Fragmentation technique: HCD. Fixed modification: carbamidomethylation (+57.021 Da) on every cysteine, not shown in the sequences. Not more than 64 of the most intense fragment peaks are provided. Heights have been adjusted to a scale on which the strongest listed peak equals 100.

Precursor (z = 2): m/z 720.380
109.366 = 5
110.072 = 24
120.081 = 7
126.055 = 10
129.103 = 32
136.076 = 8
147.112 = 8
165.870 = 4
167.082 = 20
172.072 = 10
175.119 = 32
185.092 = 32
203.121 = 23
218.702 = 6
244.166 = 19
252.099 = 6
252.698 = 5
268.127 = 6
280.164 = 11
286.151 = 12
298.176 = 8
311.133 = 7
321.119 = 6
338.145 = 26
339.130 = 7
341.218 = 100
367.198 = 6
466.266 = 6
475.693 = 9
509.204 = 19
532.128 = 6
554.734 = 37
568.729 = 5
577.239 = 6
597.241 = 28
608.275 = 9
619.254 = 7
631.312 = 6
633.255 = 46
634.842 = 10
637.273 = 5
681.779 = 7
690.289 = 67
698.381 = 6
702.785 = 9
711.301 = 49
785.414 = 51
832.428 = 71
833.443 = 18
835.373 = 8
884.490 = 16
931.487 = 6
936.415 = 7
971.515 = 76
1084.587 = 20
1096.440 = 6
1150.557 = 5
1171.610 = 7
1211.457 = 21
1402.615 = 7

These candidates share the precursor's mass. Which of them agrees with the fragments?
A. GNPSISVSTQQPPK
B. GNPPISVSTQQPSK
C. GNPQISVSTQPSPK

Chosen: A (GNPSISVSTQQPPK). Matched ions (b and y): 11 for A, 4 for B and 5 for C.

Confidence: 0.99
Peak labels:
129.10 → y1-H2O
147.11 → y1
172.07 → b2
244.17 → y2
252.10 → b3-NH3
280.16 → int(PSI-H2O)
298.18 → int(PSI)
338.15 → b4-H2O
339.13 → b4-NH3
341.22 → y3
634.84 → y12(2+)
698.38 → y6
785.41 → y7
884.49 → y8
971.52 → y9
1084.59 → y10
1171.61 → y11